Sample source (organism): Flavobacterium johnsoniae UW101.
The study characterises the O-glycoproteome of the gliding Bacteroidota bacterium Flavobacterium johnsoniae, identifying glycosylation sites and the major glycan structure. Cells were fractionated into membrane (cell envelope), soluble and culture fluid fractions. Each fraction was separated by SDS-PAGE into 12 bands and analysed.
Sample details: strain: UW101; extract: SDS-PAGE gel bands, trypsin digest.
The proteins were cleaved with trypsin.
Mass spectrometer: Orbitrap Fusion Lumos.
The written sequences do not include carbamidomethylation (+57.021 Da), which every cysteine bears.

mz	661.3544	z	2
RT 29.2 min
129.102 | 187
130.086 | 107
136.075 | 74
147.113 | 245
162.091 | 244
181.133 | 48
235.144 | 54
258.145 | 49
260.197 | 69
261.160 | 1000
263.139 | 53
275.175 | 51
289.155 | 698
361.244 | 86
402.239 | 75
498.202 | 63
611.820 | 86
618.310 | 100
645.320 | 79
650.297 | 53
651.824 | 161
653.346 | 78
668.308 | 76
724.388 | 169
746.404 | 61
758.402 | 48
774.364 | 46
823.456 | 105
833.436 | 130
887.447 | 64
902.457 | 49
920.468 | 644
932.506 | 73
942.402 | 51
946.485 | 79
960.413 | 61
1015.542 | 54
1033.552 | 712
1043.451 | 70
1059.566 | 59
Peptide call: [Delta:H(2)C(2)]-VYISSKNDLEK (unlikely)
Neutral mass: 1320.694 Da
Ions assigned:
129.102 | 187 <y1-H2O>
130.086 | 107 <y1-NH3>
136.075 | 74 <Y immonium>
147.113 | 245 <y1>
162.091 | 244 <?>
181.133 | 48 <?>
235.144 | 54 <?>
258.145 | 49 <y2-H2O>
260.197 | 69 <?>
261.160 | 1000 <a2>
263.139 | 53 <?>
275.175 | 51 <?>
289.155 | 698 <b2>
361.244 | 86 <?>
402.239 | 75 <b3>
498.202 | 63 <?>
611.820 | 86 <?>
618.310 | 100 <y5>
645.320 | 79 <?>
650.297 | 53 <?>
651.824 | 161 <?>
653.346 | 78 <?>
668.308 | 76 <?>
724.388 | 169 <?>
746.404 | 61 <y6>
758.402 | 48 <?>
774.364 | 46 <?>
823.456 | 105 <?>
833.436 | 130 <y7>
887.447 | 64 <?>
902.457 | 49 <y8-H2O>
920.468 | 644 <y8>
932.506 | 73 <?>
942.402 | 51 <?>
946.485 | 79 <?>
960.413 | 61 <?>
1015.542 | 54 <y9-H2O>
1033.552 | 712 <y9>
1043.451 | 70 <?>
1059.566 | 59 <?>